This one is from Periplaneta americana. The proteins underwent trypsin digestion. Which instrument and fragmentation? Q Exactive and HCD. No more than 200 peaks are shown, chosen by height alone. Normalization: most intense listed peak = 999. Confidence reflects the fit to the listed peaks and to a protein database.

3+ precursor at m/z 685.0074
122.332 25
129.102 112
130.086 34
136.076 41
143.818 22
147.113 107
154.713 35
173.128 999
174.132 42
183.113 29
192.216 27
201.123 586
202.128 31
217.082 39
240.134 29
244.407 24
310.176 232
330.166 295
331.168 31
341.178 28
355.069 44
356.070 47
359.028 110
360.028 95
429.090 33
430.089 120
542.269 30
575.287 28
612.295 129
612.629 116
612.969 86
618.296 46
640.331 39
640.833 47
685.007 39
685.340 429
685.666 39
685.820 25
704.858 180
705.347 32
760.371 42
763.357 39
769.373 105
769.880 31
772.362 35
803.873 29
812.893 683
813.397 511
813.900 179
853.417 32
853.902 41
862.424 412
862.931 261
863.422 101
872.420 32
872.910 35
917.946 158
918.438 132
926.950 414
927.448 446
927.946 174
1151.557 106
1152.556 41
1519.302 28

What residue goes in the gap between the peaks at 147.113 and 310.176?
The gap amounts to 163.063; the matching residue is tyrosine (Y) at residue mass 163.063.

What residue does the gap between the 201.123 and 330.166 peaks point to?
The spacing of 129.043 matches glutamate (E), whose residue mass is 129.043.

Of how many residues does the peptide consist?
Its length is 17 residues.

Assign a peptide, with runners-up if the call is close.
SLEVSEEKANLREEEYK - 0.99

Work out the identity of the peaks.
129.102 y(1)-H2O; 130.086 y(1)-NH3; 136.076 immonium Y; 147.113 y(1); 173.128 a(2); 174.132 a(2) isotope; 183.113 b(2)-H2O; 201.123 b(2); 202.128 b(2) isotope; 217.082 int(SE); 310.176 y(2); 330.166 b(3); 331.168 b(3) isotope; 575.287 y(14)³⁺; 640.331 y(10)²⁺; 640.833 y(10)²⁺ isotope; 685.007 parent³⁺; 704.858 y(11)²⁺; 760.371 y(12)-H2O²⁺; 769.373 y(12)²⁺; 769.880 y(12)²⁺ isotope; 812.893 y(13)²⁺; 813.397 y(13)²⁺ isotope; 813.900 y(13)²⁺ 2nd isotope; 853.417 y(6); 853.902 y(14)-NH3²⁺; 862.424 y(14)²⁺; 862.931 y(14)²⁺ isotope; 872.420 b(15)²⁺; 917.946 y(15)-H2O²⁺; 926.950 y(15)²⁺; 927.448 y(15)²⁺ isotope; 927.946 y(15)²⁺ 2nd isotope; 1151.557 y(9); 1152.556 y(9) isotope